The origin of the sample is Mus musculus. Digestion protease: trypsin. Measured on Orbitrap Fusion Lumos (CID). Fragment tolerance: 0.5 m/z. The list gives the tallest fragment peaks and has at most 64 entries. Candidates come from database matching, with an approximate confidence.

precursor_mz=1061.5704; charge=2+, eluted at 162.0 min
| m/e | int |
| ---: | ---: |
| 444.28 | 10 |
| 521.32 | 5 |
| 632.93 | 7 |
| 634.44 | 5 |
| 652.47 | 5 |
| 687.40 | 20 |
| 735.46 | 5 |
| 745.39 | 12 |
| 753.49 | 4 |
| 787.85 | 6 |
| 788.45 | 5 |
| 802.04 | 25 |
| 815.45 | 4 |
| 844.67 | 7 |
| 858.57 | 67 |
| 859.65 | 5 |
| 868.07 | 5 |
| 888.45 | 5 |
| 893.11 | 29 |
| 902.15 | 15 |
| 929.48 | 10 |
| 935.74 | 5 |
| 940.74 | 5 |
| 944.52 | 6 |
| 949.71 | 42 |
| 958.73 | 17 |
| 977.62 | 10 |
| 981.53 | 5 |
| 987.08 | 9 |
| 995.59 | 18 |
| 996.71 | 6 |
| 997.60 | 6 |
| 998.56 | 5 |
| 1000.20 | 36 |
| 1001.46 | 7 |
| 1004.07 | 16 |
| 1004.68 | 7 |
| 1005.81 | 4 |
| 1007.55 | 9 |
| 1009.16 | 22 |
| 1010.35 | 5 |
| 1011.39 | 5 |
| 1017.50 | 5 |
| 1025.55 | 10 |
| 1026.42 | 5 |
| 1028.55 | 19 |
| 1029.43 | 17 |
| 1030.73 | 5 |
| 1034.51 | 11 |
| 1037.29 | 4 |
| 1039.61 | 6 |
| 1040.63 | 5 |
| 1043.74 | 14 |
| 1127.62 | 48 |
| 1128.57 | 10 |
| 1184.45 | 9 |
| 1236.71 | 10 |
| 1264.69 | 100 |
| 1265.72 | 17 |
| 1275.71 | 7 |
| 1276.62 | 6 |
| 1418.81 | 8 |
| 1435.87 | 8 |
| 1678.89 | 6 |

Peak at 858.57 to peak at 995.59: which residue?
They sit 137.02 apart, and that matches histidine (H) (residue mass 137.06).

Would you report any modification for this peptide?
Yes. To report: a TMT 6/10/11-plex tag on the N-terminus.

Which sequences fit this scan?
[TMT6plex]-VDQDQNVVHPQLLSLTS - 99%

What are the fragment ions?
b_9: 1264.69
y_8: 858.57
b_8: 1127.62
b_15-18(2+): 949.71
b_16-18(2+): 1000.20
b_14-18(2+): 893.11
b_12(2+): 802.04
b_16(2+): 1009.16
b_4: 687.40
b_7: 1028.55
y_9: 995.59
b_15(2+): 958.73
b_9 M+1: 1265.72
b_14(2+): 902.15
b_11(2+): 745.39
y_9-18: 977.62
b_2: 444.28
a_9: 1236.71
b_8 M+1: 1128.57
b_6: 929.48
y_13-17: 1418.81
y_13: 1435.87
y_15: 1678.89
y_9 M+1: 996.71
y_16-18(2+): 888.45
b_7-17: 1011.39
y_8 M+1: 859.65
b_5: 815.45

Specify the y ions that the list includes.
y8, y9, y13 and y15.

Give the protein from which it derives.
Solute carrier family 12 member 5 (Slc12a5, Q91V14), residues 703 to 719.

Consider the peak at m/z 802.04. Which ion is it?
The peak at m/z 802.04 belongs to b_12(2+), i.e. the first 12 residues (VDQDQNVVHPQL), charge 2+.